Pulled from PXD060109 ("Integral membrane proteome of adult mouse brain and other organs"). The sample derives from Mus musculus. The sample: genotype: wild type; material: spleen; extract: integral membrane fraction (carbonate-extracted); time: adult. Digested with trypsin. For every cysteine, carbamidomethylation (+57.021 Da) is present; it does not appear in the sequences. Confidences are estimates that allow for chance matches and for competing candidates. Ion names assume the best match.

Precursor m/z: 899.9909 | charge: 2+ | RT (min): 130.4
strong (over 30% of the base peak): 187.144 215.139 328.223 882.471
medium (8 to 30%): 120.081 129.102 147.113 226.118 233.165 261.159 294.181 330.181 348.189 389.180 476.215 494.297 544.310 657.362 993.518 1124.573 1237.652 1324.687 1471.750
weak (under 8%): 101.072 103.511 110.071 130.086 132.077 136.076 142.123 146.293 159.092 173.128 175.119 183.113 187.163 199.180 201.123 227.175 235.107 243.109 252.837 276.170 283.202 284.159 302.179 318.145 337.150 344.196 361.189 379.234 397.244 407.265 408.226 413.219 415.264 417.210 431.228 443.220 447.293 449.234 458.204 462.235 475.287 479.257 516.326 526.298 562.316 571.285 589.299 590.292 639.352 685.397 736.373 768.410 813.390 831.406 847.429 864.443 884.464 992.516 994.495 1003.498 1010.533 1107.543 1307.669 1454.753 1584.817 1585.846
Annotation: Imm-Q (101.072), Imm-F (120.081), y1-H2O (129.102), y1-NH3 (130.086), Imm-Y (136.076), y1 (147.113), SI-CO internal (173.128), SI-H2O internal (183.113), a2 (187.144), II-CO internal (199.180), SI internal (201.123), b2 (215.139), QP internal (226.118), II internal (227.175), IF-CO internal (233.165), FS internal (235.107), NQ internal (243.109), IF internal (261.159), y2-H2O (276.170), y2 (294.181), b3 (328.223), IFS-H2O internal (330.181), IFS internal (348.189), PQY internal (389.180), y3 (407.265), a4 (447.293), FSIN internal (462.235), b4 (475.287), PQYS internal (476.215), y4 (494.297), b5-H2O (544.310), b5 (562.316), PQYSI internal (589.299), y5-H2O (639.352), y5 (657.362), y7 (882.471), y8-H2O (992.516), y8 (1010.533), y9-NH3 (1107.543), y9 (1124.573), y10 (1237.652), y11-NH3 (1307.669), y11 (1324.687), y12 (1471.750)
Likeliest peptide: TIIFSINQPQYSIFK (prob. 0.99)
PTMs: none
Elemental formula: C86H131N19O23
Precursor mass error: +0.4 ppm
Matched intensity: 79%
From protein: ATP-binding cassette sub-family G member 3 (Abcg3, Q99P81)
Taxon: Mus musculus
Neutral mass: 1797.967 Da